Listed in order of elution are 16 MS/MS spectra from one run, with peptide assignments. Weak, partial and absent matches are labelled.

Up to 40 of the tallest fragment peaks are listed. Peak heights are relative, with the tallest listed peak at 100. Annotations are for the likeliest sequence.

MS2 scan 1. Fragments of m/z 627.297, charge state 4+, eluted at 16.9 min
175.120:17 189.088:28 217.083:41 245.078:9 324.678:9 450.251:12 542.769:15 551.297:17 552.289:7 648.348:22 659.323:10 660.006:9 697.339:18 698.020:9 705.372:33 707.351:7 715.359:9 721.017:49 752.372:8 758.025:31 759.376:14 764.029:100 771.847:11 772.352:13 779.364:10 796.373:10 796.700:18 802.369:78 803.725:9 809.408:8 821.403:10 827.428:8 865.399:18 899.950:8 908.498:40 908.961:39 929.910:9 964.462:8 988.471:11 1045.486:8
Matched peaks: y1 (175.120) | a2 (189.088) | b2 (217.083) | internal DE (245.078) | y5^2 (324.678) | y3 (450.251) | y4 (551.297) | y5 (648.348) | y16^3 (659.323) | y17^3 (697.339) | y6 (705.372) | y18^3 (721.017) | y19^3 (764.029) | b13^2 (771.847) | b13^2 M+1 (772.352) | y20^3 (802.369) | y13^2 (809.408) | y7 (865.399) | y15-NH3^2 (899.950) | b16^2 (929.910) | y8 (964.462) | y16^2 (988.471) | y17^2 (1045.486)
Sequences that fit:
  TDEANC[+57.0215]PTK[+14.0157]RPEEVC[+57.0215]GPTQFR | 45%
  TDEANC[+57.0215]PTKRPE[+14.0157]EVC[+57.0215]GPTQFR | 15%
  TDEANC[+57.0215]PTKRPEE[+14.0157]VC[+57.0215]GPTQFR | 15%
  something unlisted | 25%
The fragments leave the site open.

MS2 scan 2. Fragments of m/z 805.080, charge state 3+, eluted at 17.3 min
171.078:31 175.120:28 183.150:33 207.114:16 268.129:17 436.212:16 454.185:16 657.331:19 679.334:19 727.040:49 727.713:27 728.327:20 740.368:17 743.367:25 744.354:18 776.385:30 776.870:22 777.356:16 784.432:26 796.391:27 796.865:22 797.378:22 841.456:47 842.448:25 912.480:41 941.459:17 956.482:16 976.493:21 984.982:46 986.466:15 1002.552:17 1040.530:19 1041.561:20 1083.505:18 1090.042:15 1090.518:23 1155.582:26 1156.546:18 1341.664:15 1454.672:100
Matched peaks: a2 (207.114) | y18^2 (941.459) | y19^2 (984.982) | y9 (1002.552) | b21^2 (1083.505) | y21^2 (1090.042)
Sequences that fit:
  YAPISGGDHAEVDVPK[+14.0157]SQQATTK | 30%
  something unlisted | 70%

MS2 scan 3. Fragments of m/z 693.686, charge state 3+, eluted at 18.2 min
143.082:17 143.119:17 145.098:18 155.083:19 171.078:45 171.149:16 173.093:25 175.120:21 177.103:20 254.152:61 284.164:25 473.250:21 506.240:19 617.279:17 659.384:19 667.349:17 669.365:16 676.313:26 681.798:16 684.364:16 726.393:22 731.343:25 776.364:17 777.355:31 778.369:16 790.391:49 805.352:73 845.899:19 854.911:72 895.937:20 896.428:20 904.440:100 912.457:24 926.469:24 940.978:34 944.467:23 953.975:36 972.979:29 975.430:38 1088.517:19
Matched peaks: a2 (145.098) | b2-H2O (155.083) | b2 (173.093) | b3-H2O (254.152) | b9^2 (473.250) | y6-NH3 (667.349) | y6 (684.364) | y14^2 (790.391) | y15-H2O^2 (845.899) | y15^2 (854.911) | y16-NH3^2 (895.937) | y16^2 (904.440) | y17^2 (953.975)
Sequences that fit:
  ATVVESSEK[+14.0157]AYSEAHEISK | 20%
  ATVVESSE[+14.0157]KAYSEAHEISK | 10%
  ATVVESSEKAYSE[+14.0157]AHEISK | 5%
  something unlisted | 65%
The fragments leave the site open.

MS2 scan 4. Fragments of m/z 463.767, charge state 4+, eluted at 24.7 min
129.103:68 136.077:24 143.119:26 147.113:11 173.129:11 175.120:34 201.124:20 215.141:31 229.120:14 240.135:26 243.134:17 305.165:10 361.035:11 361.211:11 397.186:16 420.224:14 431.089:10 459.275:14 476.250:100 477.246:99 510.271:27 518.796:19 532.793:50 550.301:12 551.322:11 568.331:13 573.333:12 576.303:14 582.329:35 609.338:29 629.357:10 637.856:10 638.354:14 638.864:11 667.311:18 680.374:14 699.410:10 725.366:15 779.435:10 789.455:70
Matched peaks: no assignments
Sequences that fit: not identified

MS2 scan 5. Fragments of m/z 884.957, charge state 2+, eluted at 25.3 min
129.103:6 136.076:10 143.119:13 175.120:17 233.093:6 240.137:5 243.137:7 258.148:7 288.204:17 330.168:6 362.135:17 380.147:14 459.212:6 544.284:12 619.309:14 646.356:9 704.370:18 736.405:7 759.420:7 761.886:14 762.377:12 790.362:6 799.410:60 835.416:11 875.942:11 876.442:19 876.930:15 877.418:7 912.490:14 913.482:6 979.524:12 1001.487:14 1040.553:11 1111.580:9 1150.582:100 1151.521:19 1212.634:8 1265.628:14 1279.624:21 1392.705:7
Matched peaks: no assignments
Sequences that fit: no reliable match

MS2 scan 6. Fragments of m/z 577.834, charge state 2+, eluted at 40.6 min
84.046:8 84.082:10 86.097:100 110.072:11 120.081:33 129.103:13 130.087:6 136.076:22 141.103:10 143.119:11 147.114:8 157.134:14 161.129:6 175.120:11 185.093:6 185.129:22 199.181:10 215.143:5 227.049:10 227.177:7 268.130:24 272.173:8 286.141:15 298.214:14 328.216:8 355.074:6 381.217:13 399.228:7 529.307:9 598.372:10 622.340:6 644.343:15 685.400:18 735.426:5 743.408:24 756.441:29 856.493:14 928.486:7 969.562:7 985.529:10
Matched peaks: imm. L/I (86.097) | internal IA-CO (157.134) | y1 (175.120) | b2 (185.093) | internal IA (185.129) | b3-H2O (268.130) | y2 (272.173) | b3 (286.141) | b4-H2O (381.217) | b4 (399.228) | y6 (598.372) | y7 (685.400) | y8 (756.441)
Sequences that fit:
  [+27.9949]-GVTIASGGVLPR | 85%
  something unlisted | 15%
Molecular formula: C50H87N15O16
Theoretical neutral mass: 1153.6455 Da
Taxon: Homo sapiens
Stretches of unproven order: G1-V2, G7-L10

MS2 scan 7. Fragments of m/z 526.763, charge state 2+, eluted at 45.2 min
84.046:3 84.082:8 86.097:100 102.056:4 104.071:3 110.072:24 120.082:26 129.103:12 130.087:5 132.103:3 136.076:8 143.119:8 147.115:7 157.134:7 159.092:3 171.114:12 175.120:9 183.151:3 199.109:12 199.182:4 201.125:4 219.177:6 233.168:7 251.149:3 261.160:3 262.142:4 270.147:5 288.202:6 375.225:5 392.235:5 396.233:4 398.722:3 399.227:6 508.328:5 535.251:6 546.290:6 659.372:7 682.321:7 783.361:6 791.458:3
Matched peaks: imm. K-NH3 (84.082) | imm. L/I (86.097) | imm. F (120.082) | y1-H2O (129.103) | y1-NH3 (130.087) | y1 (147.115) | a2 (171.114) | b2 (199.109) | y2 (262.142) | b3 (270.147) | y3 (375.225) | y4 (535.251) | y5 (682.321) | y6 (783.361)
Sequences that fit:
  [+27.9949]-GLATFC[+57.0215]LDK | 85%
  something unlisted | 15%
Molecular formula: C46H73N11O15S
Theoretical neutral mass: 1051.5008 Da
Stretches of unproven order: G1-L2

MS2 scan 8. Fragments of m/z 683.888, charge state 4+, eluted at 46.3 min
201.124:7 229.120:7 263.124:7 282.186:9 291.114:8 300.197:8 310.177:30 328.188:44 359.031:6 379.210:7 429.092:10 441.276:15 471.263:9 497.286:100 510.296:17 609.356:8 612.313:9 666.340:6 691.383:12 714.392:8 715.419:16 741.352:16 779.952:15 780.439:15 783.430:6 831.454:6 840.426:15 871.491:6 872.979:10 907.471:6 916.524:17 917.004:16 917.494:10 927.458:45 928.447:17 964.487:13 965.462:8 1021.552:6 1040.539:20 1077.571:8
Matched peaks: b3 (379.210) | b6 (691.383) | y6 (714.392) | y12^2 (715.419) | y13^2 (779.952) | y14^2 (872.979) | y17^2 (1021.552)
Sequences that fit:
  LQHIQAPLSWELVRPHIYGYAVK[+14.0157] | 30%
  LQHIQAPLSWELVR[+14.0157]PHIYGYAVK | 5%
  something unlisted | 65%
The fragments leave the site open.

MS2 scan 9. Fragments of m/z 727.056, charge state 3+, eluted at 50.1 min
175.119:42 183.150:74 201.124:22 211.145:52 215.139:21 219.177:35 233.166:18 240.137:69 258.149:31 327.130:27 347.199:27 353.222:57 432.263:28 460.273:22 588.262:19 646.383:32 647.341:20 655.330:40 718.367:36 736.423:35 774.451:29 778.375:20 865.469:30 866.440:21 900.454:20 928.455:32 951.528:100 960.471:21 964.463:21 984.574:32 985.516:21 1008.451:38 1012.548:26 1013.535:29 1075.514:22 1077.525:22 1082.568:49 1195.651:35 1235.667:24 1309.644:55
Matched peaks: y1 (175.119) | a2 (183.150) | b2 (211.145) | y5 (647.341) | y11^2 (655.330) | y6 (718.367) | b17^2 (866.440) | y17^2 (928.455) | y9 (1075.514) | y11 (1309.644)
Sequences that fit:
  IPIFSAAGLPHN[+0.9840]EIAAQIC[+57.0215]R | 85%
  something unlisted | 15%
Molecular formula: C97H155N27O28S
Theoretical neutral mass: 2178.1256 Da
Stretches of unproven order: I1-P2, F4-L9, P10-H11, N12-I14, A16-Q17, I18-C19

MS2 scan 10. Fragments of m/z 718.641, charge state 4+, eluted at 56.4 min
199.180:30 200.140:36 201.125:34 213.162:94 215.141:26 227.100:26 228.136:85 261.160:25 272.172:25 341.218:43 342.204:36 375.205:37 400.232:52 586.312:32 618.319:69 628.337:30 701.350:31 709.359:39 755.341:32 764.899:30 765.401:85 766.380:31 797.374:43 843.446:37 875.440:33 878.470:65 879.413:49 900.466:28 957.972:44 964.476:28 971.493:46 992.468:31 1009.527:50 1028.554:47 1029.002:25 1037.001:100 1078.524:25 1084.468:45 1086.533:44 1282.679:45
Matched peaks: b2 (213.162) | y2 (272.172) | internal LIN (341.218) | internal NLF (375.205) | y3 (400.232) | y5 (628.337) | y13^2 (764.899) | y6 (765.401) | y7 (878.470) | y15^2 (900.466) | y16^2 (957.972) | y18^2 (1037.001) | y19^2 (1086.533)
Sequences that fit:
  VLINLFVGTDDK[+27.9949]NSVNHVIHIDQPR | 35%
  something unlisted | 65%

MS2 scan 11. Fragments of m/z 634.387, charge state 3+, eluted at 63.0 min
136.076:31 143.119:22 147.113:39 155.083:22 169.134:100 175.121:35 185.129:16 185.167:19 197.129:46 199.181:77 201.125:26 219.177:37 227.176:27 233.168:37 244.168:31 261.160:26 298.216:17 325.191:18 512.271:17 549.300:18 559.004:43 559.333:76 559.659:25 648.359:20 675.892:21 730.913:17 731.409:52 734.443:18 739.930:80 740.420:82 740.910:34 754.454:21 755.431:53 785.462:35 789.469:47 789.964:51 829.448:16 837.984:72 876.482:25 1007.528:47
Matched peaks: y1 (147.113) | a2 (199.181) | b2 (227.176) | y11^2 (675.892) | y12-H2O^2 (730.913) | y12-NH3^2 (731.409) | y12^2 (739.930) | y13^2 (789.469) | y13^2 M+1 (789.964) | y14^2 (837.984)
Sequences that fit:
  LLPVQENFLLK[+14.0157]FQGIK | 25%
  LLPVQE[+14.0157]NFLLKFQGIK | 10%
  something unlisted | 65%
The fragments leave the site open.

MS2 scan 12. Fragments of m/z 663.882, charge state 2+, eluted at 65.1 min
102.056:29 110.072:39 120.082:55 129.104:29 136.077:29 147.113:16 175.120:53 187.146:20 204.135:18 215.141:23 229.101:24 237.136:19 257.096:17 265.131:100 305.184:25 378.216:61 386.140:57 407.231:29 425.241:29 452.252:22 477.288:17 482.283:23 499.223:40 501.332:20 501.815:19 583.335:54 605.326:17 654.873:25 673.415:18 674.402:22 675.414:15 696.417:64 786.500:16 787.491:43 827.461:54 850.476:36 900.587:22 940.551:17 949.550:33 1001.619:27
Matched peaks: imm. H (110.072) | imm. F (120.082) | y1-H2O (129.104) | y1 (147.113) | y2 (204.135) | a2 (237.136) | b2 (265.131) | y3 (305.184) | b3 (378.216) | y4 (452.252) | b4 (477.288) | precursor-H2O^2 (654.873) | y8 (850.476) | y9 (949.550)
Sequences that fit:
  [+27.9949]-VHLVGIDIFTGK | 90%
Molecular formula: C62H99N15O17
Theoretical neutral mass: 1325.7343 Da
Stretches of unproven order: V1-H2, G5-I8

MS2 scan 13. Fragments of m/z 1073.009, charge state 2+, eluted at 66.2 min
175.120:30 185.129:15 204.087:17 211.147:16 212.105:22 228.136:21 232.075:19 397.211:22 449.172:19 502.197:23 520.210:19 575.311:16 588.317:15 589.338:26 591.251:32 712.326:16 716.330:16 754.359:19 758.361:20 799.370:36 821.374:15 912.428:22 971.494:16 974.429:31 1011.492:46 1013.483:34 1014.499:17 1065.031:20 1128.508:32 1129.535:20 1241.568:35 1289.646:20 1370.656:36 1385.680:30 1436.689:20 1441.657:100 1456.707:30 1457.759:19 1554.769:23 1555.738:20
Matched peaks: y3 (397.211) | internal AFDD (449.172) | b5-H2O (502.197) | b5 (520.210) | b6 (591.251) | y5 (712.326) | y7 (912.428) | y8 (1013.483) | y9 (1128.508) | y10 (1241.568) | y11 (1370.656) | y12 (1441.657) | y13 (1554.769)
Sequences that fit:
  AAFDDAIAELDTLSE[+57.0215]ESYK | 35%
  AAFDDAIAELDTLSEE[+57.0215]SYK | 35%
  something unlisted | 30%
The fragments leave the site open.

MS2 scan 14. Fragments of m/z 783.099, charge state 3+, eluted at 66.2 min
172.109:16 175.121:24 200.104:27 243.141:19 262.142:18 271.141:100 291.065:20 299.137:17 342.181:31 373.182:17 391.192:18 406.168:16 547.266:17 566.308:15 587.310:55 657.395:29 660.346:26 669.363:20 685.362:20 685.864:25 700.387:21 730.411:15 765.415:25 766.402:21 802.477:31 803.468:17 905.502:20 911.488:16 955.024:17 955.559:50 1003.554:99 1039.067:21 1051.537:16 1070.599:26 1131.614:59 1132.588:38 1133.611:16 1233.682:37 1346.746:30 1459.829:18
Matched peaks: internal AQ-CO (172.109) | internal AQ (200.104) | a3 (243.141) | y2 (262.142) | b3 (271.141) | b4 (342.181) | y5 (587.310) | y6 (700.387) | y12^2 (730.411) | y15^2 (911.488) | y16^2 (955.024) | y17^2 (1003.554) | y18^2 (1039.067) | y9 (1070.599) | y10 (1233.682) | y11 (1346.746) | y12 (1459.829)
Sequences that fit:
  AAQAPSSFQLLYDLK[+14.0157]LPVEDK | 70%
  AAQAPSSFQLLYD[+14.0157]LKLPVEDK | 20%
The fragments leave the site open.
Taxon: Homo sapiens

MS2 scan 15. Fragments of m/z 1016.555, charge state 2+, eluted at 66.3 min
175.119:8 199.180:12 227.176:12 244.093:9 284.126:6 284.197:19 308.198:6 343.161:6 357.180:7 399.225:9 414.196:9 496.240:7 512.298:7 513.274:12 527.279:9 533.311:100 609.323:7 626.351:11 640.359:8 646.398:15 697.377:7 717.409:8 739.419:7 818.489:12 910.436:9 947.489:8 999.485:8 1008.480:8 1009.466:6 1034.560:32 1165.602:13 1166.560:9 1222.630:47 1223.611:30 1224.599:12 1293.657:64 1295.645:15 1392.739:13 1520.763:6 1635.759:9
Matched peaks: no assignments
Sequences that fit: no peptide assigned

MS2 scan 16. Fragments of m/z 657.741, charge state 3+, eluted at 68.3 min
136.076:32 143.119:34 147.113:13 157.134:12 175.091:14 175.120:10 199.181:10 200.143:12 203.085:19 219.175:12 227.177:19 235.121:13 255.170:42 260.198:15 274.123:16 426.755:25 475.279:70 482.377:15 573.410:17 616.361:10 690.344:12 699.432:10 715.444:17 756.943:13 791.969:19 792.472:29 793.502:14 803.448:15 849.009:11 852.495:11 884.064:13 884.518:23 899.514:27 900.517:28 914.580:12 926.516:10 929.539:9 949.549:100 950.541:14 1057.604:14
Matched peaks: imm. Y (136.076) | y1 (147.113) | a2 (199.181) | b2 (227.177) | y2 (260.198) | b4 (482.377) | y5 (573.410) | y8 (914.580) | y16^2 (929.539)
Sequences that fit:
  LLK[+14.0157]IPVDTYNNILTVLK | 35%
  something unlisted | 65%

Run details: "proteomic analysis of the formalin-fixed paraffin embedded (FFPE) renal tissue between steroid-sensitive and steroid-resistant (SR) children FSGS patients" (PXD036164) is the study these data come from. The sample was taken from Homo sapiens. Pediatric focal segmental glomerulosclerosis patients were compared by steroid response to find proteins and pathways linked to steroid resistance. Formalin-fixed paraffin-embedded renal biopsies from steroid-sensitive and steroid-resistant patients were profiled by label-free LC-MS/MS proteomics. The sample: material: kidney biopsy, formalin-fixed paraffin-embedded; clinical group: focal segmental glomerulosclerosis (children). enzyme=trypsin. The peptide ions were fragmented by HCD; the mass spectrometer was Q Exactive HF.